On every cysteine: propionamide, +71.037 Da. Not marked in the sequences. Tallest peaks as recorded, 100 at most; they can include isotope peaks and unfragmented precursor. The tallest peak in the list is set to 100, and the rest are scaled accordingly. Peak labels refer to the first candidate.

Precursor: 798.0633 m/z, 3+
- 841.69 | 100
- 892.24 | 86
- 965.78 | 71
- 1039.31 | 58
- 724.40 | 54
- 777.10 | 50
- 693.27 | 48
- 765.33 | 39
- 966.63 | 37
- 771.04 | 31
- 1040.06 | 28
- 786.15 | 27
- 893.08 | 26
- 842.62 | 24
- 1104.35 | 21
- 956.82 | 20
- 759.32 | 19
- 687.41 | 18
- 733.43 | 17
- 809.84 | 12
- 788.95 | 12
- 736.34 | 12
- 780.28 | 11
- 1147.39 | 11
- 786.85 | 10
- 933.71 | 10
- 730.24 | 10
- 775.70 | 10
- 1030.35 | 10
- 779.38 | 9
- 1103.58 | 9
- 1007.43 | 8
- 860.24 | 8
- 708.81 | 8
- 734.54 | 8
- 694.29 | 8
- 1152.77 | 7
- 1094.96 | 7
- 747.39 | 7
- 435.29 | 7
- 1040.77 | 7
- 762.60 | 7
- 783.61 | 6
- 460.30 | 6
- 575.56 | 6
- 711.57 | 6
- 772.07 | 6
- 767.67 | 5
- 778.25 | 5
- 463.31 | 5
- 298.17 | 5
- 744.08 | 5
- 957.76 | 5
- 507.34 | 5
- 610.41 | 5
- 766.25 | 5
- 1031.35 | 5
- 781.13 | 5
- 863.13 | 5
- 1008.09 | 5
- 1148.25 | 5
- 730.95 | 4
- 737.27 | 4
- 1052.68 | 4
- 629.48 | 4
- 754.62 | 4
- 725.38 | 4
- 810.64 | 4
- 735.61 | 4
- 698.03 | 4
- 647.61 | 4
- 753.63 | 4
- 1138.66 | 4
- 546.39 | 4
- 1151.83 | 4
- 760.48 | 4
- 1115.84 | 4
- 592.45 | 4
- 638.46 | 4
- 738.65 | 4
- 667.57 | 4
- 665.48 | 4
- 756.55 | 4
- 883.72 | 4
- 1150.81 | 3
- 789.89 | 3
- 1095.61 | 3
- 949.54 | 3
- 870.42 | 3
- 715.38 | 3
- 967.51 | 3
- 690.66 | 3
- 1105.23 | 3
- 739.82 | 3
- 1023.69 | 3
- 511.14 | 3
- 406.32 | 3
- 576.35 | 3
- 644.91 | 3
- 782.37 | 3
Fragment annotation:
460.30 y(4)
841.69 y(15) 2+
892.24 y(16) 2+ +T
965.78 y(17) 2+ +M(ox)
1039.31 y(18) 2+ +F
1103.58 y(19) 2+ +E
736.34 y(19) 3+
1147.39 y(20) 2+ +S
765.33 y(20) 3+
463.31 b(4)
779.38 b(14)-H2O 2+
1007.43 b(18)-H2O 2+
693.27 y(18) 3+ or b(6)-H2O
Match: VSEFM(ox)TPM(ox)SSIVYANKDVTLK
P(correct): 90%
Also possible: none
PTMs: oxidation on M5 and oxidation on M8 | Error: -0.9 ppm | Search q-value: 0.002 | Protein: Inositol-5'-monophosphate dehydrogenase (IMP dehydrogenase) (IMPDH) (IMPD) (guaB, Q185K9) | Location: 163-183 | Stretches of unproven order: P7-D17, V18-K21

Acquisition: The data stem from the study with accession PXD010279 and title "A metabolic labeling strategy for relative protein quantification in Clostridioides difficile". Sample source (organism): Clostridioides difficile 630. Experimental condition: strain: 630Δerm; material: cells; extract: cytosolic protein fraction; medium: brain heart infusion (BHI) complex medium; time: late exponential phase; internal standard: 15N-labelled cells grown on 15N-CDCM. The enzyme used for digestion was trypsin. Recorded with CID fragmentation (instrument: LTQ Orbitrap Velos). The fragment scans are low resolution (about ±0.5 m/z).